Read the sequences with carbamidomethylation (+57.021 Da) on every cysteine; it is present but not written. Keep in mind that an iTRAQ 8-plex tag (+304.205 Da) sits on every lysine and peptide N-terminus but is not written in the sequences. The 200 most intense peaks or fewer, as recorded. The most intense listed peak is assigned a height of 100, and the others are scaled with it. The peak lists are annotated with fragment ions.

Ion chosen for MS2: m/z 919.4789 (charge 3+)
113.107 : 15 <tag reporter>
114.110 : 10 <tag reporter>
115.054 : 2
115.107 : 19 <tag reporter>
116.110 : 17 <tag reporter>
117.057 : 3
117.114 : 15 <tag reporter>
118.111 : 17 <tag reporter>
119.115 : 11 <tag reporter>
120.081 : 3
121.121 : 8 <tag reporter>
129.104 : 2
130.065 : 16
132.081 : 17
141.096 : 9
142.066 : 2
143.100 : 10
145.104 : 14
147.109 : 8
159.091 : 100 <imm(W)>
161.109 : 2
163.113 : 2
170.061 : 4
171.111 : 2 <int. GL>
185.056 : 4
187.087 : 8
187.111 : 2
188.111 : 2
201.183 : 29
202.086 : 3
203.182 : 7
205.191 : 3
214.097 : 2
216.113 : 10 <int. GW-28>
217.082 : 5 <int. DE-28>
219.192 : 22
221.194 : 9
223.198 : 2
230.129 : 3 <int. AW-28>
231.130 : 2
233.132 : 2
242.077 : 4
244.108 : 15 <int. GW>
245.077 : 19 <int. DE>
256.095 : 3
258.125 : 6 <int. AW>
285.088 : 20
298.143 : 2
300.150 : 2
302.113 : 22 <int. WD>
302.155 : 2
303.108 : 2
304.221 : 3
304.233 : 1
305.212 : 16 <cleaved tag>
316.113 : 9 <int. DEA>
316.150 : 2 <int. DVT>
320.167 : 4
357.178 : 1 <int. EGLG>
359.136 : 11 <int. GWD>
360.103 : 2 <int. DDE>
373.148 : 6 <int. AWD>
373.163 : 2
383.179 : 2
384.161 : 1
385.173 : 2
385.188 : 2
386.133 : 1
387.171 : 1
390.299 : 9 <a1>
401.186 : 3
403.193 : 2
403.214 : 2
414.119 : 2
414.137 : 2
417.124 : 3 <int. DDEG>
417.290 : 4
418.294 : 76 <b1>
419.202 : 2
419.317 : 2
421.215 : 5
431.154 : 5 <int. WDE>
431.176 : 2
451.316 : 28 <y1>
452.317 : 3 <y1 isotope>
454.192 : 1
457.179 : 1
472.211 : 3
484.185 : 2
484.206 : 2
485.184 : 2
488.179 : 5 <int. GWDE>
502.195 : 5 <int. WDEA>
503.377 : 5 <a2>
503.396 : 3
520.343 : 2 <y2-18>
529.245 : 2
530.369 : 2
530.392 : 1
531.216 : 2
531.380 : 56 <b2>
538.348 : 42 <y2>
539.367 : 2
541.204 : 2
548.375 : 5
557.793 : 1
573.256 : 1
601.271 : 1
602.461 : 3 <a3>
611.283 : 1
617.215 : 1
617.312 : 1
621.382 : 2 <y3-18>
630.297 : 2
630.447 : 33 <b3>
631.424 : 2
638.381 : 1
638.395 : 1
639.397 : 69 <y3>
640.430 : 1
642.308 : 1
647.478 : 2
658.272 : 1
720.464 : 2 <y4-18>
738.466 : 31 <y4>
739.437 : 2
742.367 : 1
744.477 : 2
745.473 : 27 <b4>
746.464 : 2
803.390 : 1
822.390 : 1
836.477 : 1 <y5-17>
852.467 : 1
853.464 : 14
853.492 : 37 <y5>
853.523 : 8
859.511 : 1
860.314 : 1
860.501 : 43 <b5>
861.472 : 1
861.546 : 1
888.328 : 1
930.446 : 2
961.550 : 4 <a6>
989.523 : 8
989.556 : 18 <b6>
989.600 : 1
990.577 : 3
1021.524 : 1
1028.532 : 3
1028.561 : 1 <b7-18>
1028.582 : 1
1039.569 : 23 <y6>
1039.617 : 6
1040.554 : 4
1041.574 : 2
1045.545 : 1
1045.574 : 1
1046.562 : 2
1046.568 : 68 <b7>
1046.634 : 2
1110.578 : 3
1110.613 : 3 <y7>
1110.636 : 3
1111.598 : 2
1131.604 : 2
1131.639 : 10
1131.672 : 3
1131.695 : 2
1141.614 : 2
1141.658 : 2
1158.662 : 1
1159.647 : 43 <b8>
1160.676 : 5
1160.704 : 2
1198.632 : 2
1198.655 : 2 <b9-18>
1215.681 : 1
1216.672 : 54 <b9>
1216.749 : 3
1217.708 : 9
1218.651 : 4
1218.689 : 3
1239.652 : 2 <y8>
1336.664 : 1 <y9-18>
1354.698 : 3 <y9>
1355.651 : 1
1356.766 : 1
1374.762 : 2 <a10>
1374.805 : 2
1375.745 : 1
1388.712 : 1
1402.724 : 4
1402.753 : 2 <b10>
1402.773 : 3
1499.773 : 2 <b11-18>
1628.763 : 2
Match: LLVDDEGLGWDEAWDVTSK, probability 99%
Mods: only the fixed ones
Elemental formula: C110[13C]14H190N28[15N]2O40
Calculated mass: 2755.4166 Da
Mass error: -0.6 ppm
Share of listed intensity explained: 69%
Cleavages seen: 18 of 18
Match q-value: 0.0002
Residues the ladder does not order: none

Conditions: This one is from Arachis hypogaea. Conditions of this sample: run type: fraction series; material: shell; extract: high-pH reversed-phase peptide fraction; itraq channels: mixed treatment conditions. The proteins were cleaved with trypsin. The experiment used TripleTOF 5600 as its mass spectrometer.